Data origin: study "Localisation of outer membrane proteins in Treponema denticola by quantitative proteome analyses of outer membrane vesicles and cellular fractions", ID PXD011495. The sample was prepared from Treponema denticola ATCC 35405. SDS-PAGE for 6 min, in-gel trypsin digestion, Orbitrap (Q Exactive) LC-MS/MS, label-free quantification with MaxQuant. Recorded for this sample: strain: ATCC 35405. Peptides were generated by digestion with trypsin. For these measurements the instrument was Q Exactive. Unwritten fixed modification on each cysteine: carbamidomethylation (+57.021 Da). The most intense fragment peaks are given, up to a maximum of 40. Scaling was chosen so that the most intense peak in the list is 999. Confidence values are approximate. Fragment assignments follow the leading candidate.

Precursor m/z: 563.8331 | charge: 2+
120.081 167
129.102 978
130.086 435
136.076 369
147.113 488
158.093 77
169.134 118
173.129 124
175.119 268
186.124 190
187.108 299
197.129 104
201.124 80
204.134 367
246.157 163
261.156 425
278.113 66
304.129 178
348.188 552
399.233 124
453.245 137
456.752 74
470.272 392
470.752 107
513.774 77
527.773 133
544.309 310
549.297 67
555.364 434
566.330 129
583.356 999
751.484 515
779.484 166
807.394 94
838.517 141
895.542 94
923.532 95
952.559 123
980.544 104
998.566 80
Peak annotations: 147.113: y1 | 204.134: y2 | 261.156: y3 | 348.188: y4 | 544.309: y6 | 399.233: b3 | 470.272: b4 | 583.356: b5 | 779.484: b7 | 923.532: b9 | 980.544: b10 | 129.102: y1-H2O | 130.086: y1-NH3 | 186.124: y2-H2O | 187.108: y2-NH3 | 453.245: b4-NH3 | 566.330: b5-NH3 | 555.364: a5 | 751.484: a7 | 895.542: a9 | 952.559: a10 | 169.134: PV-CO internal | 197.129: PV internal
Match: RIEAIPVSGGK
ID confidence: almost certain, 99%
Modifications: none
Formula: C49H87N15O15
Calculated monoisotopic mass: 1125.6506 Da
Explained intensity: 77%
Source protein: Outer membrane lipoprotein carrier protein LolA (TDE_2607, Q73JG8)
Residues: 175-185
Residues the ladder does not order: R1-E3, P6-V7